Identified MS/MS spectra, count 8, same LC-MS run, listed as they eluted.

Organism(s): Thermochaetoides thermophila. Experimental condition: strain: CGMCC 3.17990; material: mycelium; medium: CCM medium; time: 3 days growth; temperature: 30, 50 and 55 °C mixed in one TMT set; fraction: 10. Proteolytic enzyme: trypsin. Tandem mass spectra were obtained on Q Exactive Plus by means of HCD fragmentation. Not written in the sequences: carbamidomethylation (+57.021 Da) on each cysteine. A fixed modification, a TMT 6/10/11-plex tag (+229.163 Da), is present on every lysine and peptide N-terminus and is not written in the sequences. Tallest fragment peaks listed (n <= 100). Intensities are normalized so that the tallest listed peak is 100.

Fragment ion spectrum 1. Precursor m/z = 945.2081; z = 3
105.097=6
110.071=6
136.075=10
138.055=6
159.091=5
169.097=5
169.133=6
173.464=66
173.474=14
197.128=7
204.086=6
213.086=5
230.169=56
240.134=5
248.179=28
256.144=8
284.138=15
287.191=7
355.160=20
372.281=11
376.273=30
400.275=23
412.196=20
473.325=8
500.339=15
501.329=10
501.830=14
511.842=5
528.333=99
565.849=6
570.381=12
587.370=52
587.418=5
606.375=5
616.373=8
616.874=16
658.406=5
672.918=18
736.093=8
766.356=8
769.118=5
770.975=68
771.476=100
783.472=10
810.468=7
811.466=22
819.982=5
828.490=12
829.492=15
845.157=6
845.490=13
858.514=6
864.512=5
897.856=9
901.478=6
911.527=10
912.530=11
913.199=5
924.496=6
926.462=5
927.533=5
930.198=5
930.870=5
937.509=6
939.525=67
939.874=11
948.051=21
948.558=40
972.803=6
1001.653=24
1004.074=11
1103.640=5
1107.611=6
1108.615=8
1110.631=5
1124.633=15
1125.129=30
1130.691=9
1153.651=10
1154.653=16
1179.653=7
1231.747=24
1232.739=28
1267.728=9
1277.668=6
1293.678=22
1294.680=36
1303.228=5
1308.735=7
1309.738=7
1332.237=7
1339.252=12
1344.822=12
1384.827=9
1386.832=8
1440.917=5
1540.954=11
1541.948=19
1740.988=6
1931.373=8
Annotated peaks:
  376.273 y(1)
  587.370 y(3)
  1001.653 y(5)
  501.329 y(5)++
  1130.691 y(6)
  565.849 y(6)++
  1231.747 y(7)
  616.373 y(7)++
  1344.822 y(8)
  672.918 y(8)++
  1540.954 y(10)
  770.975 y(10)++
  828.490 y(11)++
  948.051 y(14)++
  1153.651 y(17)++
  287.191 b(1)
  400.275 b(2)
  528.333 b(3)
  811.466 b(5)
  939.525 b(6)
  1107.611 b(8)
  1293.678 b(10)
  819.982 y(11)-NH3++
  372.281 a(2)
  500.339 a(3)
  783.472 a(5)
  911.527 a(6)
  240.134 int PAA
  355.160 int PAAD
  412.196 int QPW
  159.091 immonium W
  230.169 whole tag
  771.476 y(10)++ M+1
  912.530 a(6) M+1
  948.558 y(14)++ M+1
  1108.615 b(8) M+1
  1541.948 y(10) M+1
Peptide: GLQPWQPAADPVITEGKPNK [99%]
Precursor error: -2.9 ppm; Cleavages seen: 14 of 19; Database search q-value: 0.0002; Protein's organism: Chaetomium thermophilum; Order not fixed by the main ion series: P4-W5, P7-A8, P11-V12, G16-K17, P18-N19

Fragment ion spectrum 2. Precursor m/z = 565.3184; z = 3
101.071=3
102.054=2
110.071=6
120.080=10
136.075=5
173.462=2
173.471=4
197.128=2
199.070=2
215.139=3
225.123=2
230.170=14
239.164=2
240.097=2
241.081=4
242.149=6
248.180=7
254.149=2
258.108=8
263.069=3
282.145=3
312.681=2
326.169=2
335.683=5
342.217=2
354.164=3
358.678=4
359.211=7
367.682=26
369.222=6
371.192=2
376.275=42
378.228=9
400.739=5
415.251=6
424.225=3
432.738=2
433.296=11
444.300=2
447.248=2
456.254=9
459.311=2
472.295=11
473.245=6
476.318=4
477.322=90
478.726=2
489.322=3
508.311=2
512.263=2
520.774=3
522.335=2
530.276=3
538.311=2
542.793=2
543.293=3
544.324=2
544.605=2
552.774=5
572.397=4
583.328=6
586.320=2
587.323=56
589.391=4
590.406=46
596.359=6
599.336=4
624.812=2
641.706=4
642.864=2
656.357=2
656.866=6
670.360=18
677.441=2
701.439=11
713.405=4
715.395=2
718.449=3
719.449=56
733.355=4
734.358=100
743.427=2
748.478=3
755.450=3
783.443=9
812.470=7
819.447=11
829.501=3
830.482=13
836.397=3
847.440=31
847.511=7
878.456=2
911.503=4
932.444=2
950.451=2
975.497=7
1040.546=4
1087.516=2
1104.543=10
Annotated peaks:
  376.275 y(1)
  477.322 y(2)
  239.164 y(2)++
  590.406 y(3)
  719.449 y(4)
  847.511 y(5)
  359.211 b(1)
  472.295 b(2)
  587.323 b(3)
  734.358 b(4)
  847.440 b(5)
  975.497 b(6)
  1104.543 b(7)
  459.311 y(2)-H2O
  572.397 y(3)-H2O
  701.439 y(4)-H2O
  829.501 y(5)-H2O
  830.482 y(5)-NH3
  415.251 y(5)-H2O++
  670.360 b(4)-CH4SO
  783.443 b(5)-CH4SO
  911.503 b(6)-CH4SO
  1040.546 b(7)-CH4SO
  1087.516 b(7)-NH3
  444.300 a(2)
  819.447 a(5)
  197.128 int LT-H2O
  215.139 int LT
  240.097 int QE-H2O
  242.149 int LQ
  258.108 int QE
  263.069 int DM(ox)
  371.192 int LQE
  101.071 immonium Q
  102.054 immonium E
  230.170 whole tag
Peptide: EIDM(ox)LQELTK [99%]
Precursor error: -2.4 ppm; Cleavages seen: 9 of 9; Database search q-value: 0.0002; Protein's organism: Chaetomium thermophilum; Order not fixed by the main ion series: none

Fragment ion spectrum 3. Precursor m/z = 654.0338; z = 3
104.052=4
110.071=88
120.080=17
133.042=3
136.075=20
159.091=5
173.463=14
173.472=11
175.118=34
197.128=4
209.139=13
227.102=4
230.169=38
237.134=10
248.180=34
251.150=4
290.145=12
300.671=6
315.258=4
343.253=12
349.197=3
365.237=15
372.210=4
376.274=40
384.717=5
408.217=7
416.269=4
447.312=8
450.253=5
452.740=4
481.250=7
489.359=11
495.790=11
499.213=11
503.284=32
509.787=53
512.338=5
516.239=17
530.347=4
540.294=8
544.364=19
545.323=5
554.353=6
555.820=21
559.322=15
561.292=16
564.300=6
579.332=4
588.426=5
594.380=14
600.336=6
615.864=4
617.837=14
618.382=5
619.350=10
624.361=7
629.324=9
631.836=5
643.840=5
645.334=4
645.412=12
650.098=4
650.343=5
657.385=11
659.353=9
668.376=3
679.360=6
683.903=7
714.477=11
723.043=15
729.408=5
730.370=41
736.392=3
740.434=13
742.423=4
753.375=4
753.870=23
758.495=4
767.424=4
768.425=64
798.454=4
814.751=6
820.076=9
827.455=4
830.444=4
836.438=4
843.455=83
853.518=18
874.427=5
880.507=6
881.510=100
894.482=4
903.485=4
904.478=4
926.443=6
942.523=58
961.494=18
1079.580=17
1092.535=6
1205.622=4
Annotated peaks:
  175.118 y(1)
  290.145 y(2)
  516.239 y(4)
  629.324 y(5)
  730.370 y(6)
  843.455 y(7)
  942.523 y(8)
  1079.580 y(9)
  540.294 y(9)++
  729.408 y(13)++
  343.253 b(1)
  503.284 b(2)
  600.336 b(3)
  768.425 b(5)
  881.510 b(6)
  509.787 b(7)++
  559.322 b(8)++
  615.864 b(9)++
  499.213 y(4)-NH3
  657.385 b(10)-H2O++
  315.258 a(1)
  740.434 a(5)
  853.518 a(6)
  209.139 int HV-CO
  227.102 int PE
  237.134 int HV
  251.150 int IH
  110.071 immonium H
  133.042 immonium C(cam)
  230.169 whole tag
Peptide: LCPPAIHVITLPEDR [99%]
Precursor error: -1.0 ppm; Cleavages seen: 12 of 14; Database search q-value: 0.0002; Protein's organism: Chaetomium thermophilum; Order not fixed by the main ion series: P4-A5, P12-E13

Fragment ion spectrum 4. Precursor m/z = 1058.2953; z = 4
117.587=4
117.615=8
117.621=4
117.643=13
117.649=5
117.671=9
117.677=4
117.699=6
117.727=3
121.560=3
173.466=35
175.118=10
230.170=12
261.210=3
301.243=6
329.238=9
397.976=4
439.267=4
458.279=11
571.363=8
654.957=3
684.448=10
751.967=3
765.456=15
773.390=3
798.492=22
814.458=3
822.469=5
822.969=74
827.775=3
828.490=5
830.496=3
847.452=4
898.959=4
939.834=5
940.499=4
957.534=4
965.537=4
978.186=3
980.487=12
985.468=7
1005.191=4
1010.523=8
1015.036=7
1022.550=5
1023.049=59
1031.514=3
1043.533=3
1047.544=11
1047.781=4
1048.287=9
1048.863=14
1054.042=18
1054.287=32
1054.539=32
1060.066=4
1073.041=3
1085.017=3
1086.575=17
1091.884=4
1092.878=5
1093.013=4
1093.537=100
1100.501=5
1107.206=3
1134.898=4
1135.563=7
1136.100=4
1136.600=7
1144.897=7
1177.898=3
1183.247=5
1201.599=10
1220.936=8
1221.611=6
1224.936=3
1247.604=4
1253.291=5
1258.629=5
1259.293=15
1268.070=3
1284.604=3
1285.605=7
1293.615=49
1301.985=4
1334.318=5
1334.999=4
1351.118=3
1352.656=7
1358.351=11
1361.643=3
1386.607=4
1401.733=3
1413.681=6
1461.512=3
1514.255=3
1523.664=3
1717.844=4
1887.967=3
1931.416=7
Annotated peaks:
  175.118 y(1)
  828.490 y(8)
  957.534 y(9)
  1086.575 y(10)
  1201.599 y(11)
  1413.681 y(13)
  898.959 y(16)++
  980.487 y(17)++
  1093.537 y(19)++
  1293.615 y(23)++
  1351.118 y(24)++
  1144.897 y(28)+++
  329.238 b(1)
  458.279 b(2)
  571.363 b(3)
  684.448 b(4)
  798.492 b(5)
  765.456 b(9)++
  822.969 b(10)++
  965.537 b(13)++
  1023.049 b(14)++
  1136.100 b(16)++
  939.834 b(20)+++
  1010.523 b(22)+++
  1048.863 b(23)+++
  1091.884 b(24)+++
  1134.898 b(25)+++
  439.267 y(4)-NH3
  940.499 y(9)-NH3
  1085.017 y(19)-NH3++
  1284.604 y(23)-H2O++
  814.458 b(10)-NH3++
  301.243 a(1)
  1054.042 p-NH3++++
  773.390 int PEYLNR
  847.452 int PNYKD
  230.170 whole tag
  1054.287 p-NH3++++ M+1
  1054.539 p-NH3++++ M+2
  1136.600 b(16)++ M+1
Peptide: VELLNPNYKDPSTDPEYLNRPDDEEITASPLAR [99%]
Precursor error: -0.3 ppm; Cleavages seen: 17 of 32; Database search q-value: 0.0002; Protein's organism: Chaetomium thermophilum; Order not fixed by the main ion series: P6-K9, P11-T13, P15-E16, L18-R20, P21-D22, I26-A32

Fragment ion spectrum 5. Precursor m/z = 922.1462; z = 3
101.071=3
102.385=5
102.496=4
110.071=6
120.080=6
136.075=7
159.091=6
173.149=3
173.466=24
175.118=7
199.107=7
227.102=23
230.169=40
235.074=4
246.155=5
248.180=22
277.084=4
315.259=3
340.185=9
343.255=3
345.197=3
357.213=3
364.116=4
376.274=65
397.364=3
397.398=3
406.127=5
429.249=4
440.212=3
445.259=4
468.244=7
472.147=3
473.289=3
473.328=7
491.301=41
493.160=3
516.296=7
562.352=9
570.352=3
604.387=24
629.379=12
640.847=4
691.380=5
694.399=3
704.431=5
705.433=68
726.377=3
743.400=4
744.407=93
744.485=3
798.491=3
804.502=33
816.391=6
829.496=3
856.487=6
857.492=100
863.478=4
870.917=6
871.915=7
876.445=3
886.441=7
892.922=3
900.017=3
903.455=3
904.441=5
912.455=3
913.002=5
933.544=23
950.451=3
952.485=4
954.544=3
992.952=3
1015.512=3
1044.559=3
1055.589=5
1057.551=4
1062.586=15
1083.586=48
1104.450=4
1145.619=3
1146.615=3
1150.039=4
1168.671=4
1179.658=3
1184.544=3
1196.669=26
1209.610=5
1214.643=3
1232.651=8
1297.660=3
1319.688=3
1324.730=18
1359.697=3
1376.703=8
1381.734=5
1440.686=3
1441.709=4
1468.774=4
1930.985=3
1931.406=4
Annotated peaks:
  376.274 y(1)
  491.301 y(2)
  246.155 y(2)++
  604.387 y(3)
  705.433 y(4)
  804.502 y(5)
  933.544 y(6)
  1062.586 y(7)
  1209.610 y(8)
  445.259 b(2)
  516.296 b(3)
  629.379 b(4)
  744.407 b(5)
  857.492 b(6)
  954.544 b(7)
  1083.586 b(8)
  1196.669 b(9)
  1324.730 b(10)
  1468.774 b(12)
  473.289 y(2)-H2O
  1145.619 y(8)-CH4SO
  1232.651 y(9)-CH4SO
  1319.688 y(10)-CH4SO
  1376.703 y(11)-CH4SO
  829.496 a(6)
  1055.589 a(8)
  1168.671 a(9)
  199.107 int PE-CO
  227.102 int PE
  235.074 int SM(ox)
  277.084 int M(ox)E
  340.185 int LPE
  364.116 int SM(ox)E
  406.127 int M(ox)EE
  468.244 int PEIQ
  493.160 int SM(ox)EE
  101.071 immonium Q
  230.169 whole tag
  1146.615 y(8)-CH4SO M+1
Peptide: SQALDLPEIQGSSM(ox)EEVTIDK [99%]
Precursor error: -3.1 ppm; Cleavages seen: 18 of 20; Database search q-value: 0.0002; Protein's organism: Chaetomium thermophilum; Order not fixed by the main ion series: S1-Q2, G11-S12

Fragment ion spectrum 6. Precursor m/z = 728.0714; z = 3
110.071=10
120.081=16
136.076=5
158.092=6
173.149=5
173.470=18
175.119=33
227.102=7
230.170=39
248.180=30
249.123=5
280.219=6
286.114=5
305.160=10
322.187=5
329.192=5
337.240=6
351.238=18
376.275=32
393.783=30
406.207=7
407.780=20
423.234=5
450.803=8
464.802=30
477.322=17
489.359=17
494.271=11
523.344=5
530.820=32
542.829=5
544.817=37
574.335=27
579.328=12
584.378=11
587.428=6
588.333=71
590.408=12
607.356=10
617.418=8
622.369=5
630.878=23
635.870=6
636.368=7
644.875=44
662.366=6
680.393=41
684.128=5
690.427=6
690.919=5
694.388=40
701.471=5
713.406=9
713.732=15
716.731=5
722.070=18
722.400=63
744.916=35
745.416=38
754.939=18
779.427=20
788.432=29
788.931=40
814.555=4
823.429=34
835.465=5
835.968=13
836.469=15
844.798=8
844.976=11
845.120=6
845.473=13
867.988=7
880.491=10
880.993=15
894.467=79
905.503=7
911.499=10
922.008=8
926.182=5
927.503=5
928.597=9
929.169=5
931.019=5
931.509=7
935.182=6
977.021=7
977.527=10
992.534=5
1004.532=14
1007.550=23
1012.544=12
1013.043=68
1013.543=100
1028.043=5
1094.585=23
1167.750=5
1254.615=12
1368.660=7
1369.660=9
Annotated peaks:
  175.119 y(1)
  322.187 y(2)
  423.234 y(3)
  494.271 y(4)
  607.356 y(5)
  694.388 y(6)
  823.429 y(7)
  894.467 y(8)
  1007.550 y(9)
  1094.585 y(10)
  1254.615 y(11)
  1368.660 y(12)
  587.428 b(1)
  701.471 b(2)
  351.238 b(2)++
  814.555 b(3)
  407.780 b(3)++
  928.597 b(4)
  464.802 b(4)++
  544.817 b(5)++
  588.333 b(6)++
  644.875 b(7)++
  680.393 b(8)++
  744.916 b(9)++
  788.432 b(10)++
  844.976 b(11)++
  880.491 b(12)++
  931.019 b(13)++
  158.092 y(1)-NH3
  305.160 y(2)-NH3
  406.207 y(3)-NH3
  579.328 b(6)-H2O++
  635.870 b(7)-H2O++
  636.368 b(7)-NH3++
  779.427 b(10)-H2O++
  835.968 b(11)-H2O++
  922.008 b(13)-H2O++
  722.070 p-H2O+++
  722.400 p-NH3+++
  249.123 int TF
  120.081 immonium F
  230.170 whole tag
  745.416 b(9)++ M+1
  788.931 b(10)++ M+1
  836.469 b(11)-H2O++ M+1
  845.473 b(11)++ M+1
  880.993 b(12)++ M+1
  1369.660 y(12) M+1
Peptide: KNLNCSIAESLATFR [99%]
Precursor error: -2.7 ppm; Cleavages seen: 14 of 14; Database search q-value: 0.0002; Protein's organism: Chaetomium thermophilum; Order not fixed by the main ion series: none

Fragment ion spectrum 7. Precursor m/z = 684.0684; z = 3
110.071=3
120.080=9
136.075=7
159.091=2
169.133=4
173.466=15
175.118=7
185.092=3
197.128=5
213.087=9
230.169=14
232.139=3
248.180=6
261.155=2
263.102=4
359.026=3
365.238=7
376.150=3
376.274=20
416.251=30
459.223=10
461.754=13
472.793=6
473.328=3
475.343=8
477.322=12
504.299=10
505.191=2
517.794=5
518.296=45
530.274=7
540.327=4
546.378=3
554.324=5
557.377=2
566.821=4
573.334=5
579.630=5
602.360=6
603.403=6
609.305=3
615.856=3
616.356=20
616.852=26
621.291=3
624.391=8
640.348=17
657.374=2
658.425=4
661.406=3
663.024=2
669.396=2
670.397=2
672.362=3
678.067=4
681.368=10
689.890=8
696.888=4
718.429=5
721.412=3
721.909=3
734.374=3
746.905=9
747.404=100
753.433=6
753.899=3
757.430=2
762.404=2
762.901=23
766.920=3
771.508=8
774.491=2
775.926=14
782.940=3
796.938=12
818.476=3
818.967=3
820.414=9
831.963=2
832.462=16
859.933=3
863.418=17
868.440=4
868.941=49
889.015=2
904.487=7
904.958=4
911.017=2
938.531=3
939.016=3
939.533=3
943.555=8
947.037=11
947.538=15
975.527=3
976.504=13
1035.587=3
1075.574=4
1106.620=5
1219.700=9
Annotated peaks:
  175.118 y(1)
  557.377 y(5)
  658.425 y(6)
  771.508 y(7)
  943.555 y(9)
  1106.620 y(10)
  1219.700 y(11)
  416.251 b(3)++
  472.793 b(4)++
  554.324 b(5)++
  640.348 b(7)++
  696.888 b(8)++
  747.404 b(9)++
  775.926 b(10)++
  832.462 b(11)++
  889.015 b(12)++
  938.531 b(13)++
  766.920 b(10)-H2O++
  678.067 p-H2O+++
  136.075 immonium Y
  230.169 whole tag
Peptide: KEDLYGDLTGLIVR [99%]
Precursor error: -2.1 ppm; Cleavages seen: 10 of 13; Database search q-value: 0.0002; Protein's organism: Chaetomium thermophilum; Order not fixed by the main ion series: K1-D3, G6-D7

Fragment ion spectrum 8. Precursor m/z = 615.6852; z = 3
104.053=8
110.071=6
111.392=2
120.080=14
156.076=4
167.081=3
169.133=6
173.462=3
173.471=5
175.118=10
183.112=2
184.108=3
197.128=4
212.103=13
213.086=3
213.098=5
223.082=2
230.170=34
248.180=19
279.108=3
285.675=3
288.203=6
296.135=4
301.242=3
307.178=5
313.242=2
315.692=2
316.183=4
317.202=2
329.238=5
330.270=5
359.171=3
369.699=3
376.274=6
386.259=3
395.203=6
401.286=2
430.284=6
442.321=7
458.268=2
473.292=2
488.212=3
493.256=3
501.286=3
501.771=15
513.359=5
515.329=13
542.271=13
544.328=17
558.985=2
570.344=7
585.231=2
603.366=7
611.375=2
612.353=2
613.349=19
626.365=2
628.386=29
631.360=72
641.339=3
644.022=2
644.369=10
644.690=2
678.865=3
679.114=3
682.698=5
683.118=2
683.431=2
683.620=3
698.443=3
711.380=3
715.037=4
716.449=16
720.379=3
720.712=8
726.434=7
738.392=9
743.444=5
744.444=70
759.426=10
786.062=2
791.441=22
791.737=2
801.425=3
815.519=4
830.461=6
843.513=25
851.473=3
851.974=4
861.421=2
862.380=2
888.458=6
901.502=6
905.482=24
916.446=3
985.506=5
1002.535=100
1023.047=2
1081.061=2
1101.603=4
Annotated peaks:
  175.118 y(1)
  288.203 y(2)
  401.286 y(3)
  515.329 y(4)
  644.369 y(5)
  791.441 y(6)
  905.482 y(7)
  1002.535 y(8)
  501.771 y(8)++
  1101.603 y(9)
  317.202 b(1)
  430.284 b(2)
  544.328 b(3)
  631.360 b(4)
  744.444 b(5)
  843.513 b(6)
  626.365 y(5)-H2O
  888.458 y(7)-NH3
  985.506 y(8)-NH3
  493.256 y(8)-NH3++
  613.349 b(4)-H2O
  726.434 b(5)-H2O
  603.366 a(4)
  716.449 a(5)
  815.519 a(6)
  169.133 int VP-CO
  184.108 int PN-CO
  197.128 int VP
  212.103 int PN
  359.171 int PNF
  488.212 int PNFE
  120.080 immonium F
  230.170 whole tag
Peptide: SINSLVPNFENLLR [99%]
Precursor error: -1.1 ppm; Cleavages seen: 13 of 13; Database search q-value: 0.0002; Protein's organism: Chaetomium thermophilum; Order not fixed by the main ion series: none